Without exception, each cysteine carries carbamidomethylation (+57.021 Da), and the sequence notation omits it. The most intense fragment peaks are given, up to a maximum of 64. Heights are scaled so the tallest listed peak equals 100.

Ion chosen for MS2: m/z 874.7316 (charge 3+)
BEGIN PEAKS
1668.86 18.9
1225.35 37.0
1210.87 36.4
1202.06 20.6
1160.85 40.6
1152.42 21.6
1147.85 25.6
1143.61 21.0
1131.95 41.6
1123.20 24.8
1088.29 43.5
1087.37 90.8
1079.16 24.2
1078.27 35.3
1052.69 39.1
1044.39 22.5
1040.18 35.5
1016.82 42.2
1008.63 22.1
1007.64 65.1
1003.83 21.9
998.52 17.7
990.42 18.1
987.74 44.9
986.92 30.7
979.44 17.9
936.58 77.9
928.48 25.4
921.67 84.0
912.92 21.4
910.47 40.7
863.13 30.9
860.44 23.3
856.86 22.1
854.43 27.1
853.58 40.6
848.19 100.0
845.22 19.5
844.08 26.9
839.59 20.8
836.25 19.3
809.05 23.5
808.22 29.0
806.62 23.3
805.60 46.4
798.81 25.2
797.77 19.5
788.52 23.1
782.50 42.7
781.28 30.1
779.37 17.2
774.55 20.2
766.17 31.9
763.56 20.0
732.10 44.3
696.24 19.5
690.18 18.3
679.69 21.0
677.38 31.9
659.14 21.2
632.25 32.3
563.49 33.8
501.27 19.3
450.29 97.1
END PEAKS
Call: AMSASAMMFTMQQQAAMQNIFQR (confident)
Modified residues: none; Molecular formula: C109H176N32O33S5; Mass error: +1.9 ppm; Intensity explained: 51%; Backbone bonds with an ion: 15 of 22; Taxon: Trypanosoma brucei
Fragment assignments: 450.29 = y3; 501.27 = b6-H2O; 563.49 = y4; 677.38 = y5; 732.10 = y12++; 781.28 = b8; 797.77 = y13++; 805.60 = y6; 806.62 = y6 iso1; 844.08 = b16++; 848.19 = y14++; 910.47 = b9-H2O; 921.67 = y15++; 928.48 = b9; 936.58 = y7; 986.92 = y16++; 1007.64 = y8; 1008.63 = y8 iso1; 1052.69 = y17++; 1087.37 = b20++; 1131.95 = y19++; 1160.85 = b21++; 1210.87 = y21++; 1668.86 = b16-H2O

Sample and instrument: organism=Trypanosoma brucei brucei TREU927. The sample: strain: TREU927; material: affinity-purified mitoribosomal small subunit assembly intermediate. The proteins were cleaved with trypsin. The instrument in this experiment was LTQ Orbitrap Elite. Fragment masses are of low resolution, good to about 0.5 m/z.